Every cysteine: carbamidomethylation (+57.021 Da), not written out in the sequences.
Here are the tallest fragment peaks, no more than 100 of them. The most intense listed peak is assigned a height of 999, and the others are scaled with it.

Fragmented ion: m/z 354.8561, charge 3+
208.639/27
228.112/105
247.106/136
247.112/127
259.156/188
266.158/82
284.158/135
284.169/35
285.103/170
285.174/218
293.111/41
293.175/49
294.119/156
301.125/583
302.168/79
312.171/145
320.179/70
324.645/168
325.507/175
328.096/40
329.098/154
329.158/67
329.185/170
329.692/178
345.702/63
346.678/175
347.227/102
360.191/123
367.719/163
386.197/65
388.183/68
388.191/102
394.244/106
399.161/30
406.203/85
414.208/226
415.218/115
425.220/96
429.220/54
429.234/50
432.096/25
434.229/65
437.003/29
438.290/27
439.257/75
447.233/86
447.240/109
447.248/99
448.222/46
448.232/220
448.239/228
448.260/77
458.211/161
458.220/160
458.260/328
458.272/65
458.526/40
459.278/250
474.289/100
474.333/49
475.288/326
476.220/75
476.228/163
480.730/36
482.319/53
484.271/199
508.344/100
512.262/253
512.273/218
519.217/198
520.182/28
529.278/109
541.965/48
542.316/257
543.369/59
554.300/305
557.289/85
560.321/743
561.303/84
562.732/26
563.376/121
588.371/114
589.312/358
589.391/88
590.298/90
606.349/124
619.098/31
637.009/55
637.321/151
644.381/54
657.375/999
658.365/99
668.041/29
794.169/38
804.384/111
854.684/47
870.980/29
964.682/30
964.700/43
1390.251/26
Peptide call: EYLPIYHK (fairly confident)
Modified residues: none; Elemental formula: C52H75N11O13; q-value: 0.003; Protein: Helicase ATP-binding domain-containing protein (NEF87_001046, A0ABY6HQD2); Protein positions: 184-191; Order taken from the database: E1-Y2, H7-K8
Interpreted peaks:
266.158,y(2)-H2O
284.169,y(2)
293.111,b(2)
329.185,y(5)++
388.183,b(3)-H2O
406.203,b(3)
429.220,y(3)-H2O
447.233,y(3)
560.321,y(4)
657.375,y(5)

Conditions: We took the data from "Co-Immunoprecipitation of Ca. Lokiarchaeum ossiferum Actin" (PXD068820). Sampled organism(s): Candidatus Lokiarchaeum ossiferum. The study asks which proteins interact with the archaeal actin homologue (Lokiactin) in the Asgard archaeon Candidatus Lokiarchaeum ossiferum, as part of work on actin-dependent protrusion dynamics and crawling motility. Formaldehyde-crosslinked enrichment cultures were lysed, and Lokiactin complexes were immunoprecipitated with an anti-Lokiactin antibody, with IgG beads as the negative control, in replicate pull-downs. Mild formaldehyde crosslinking, detergent lysis, anti-Lokiactin or IgG magnetic-bead IP; on-bead LysC/trypsin digestion, C18 StageTips; nanoLC (Aurora C18, 60 min gradient) on timsTOF HT in DDA-PASEF mode; FragPipe label-free quantification. Conditions of this sample: material: formaldehyde-crosslinked cell lysate; treatment: anti-Lokiactin antibody pull-down; extract: immunoprecipitation, on-bead digest. The digestion used trypsin. The mass spectrometer was timsTOF HT.